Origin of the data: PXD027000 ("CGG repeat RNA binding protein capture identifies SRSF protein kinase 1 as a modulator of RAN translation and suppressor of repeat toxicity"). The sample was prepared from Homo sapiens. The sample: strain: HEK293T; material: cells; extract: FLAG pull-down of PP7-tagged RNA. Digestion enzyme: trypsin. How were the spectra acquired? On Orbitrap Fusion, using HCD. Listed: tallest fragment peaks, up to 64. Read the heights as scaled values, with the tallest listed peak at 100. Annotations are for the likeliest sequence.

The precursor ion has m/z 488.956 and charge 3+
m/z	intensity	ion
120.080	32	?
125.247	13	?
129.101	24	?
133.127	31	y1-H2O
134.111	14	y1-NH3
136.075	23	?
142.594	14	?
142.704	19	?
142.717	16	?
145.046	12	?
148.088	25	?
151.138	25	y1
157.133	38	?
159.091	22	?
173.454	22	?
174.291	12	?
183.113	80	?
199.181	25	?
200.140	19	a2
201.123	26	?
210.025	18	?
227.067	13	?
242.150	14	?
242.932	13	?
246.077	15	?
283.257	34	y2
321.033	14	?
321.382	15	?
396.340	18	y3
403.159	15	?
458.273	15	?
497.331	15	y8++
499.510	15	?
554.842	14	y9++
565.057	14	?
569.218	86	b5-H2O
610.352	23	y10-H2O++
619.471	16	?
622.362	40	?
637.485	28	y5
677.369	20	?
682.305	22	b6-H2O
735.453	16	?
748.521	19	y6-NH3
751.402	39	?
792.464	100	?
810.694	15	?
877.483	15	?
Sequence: QVEDDIQQLLK[Label:2H(4)]K[Label:2H(4)]
How sure: almost certain
Close rivals: -
Mods: a SILAC label on K11 and a SILAC label on K12 | Matched intensity: 30% | Cleavages seen: 6 of 11 | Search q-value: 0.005 | From protein: 26S proteasome regulatory subunit 7 (PSMC2, P35998) | Order not fixed by the main ion series: Q1-E3, D5-Q7, Q8-L9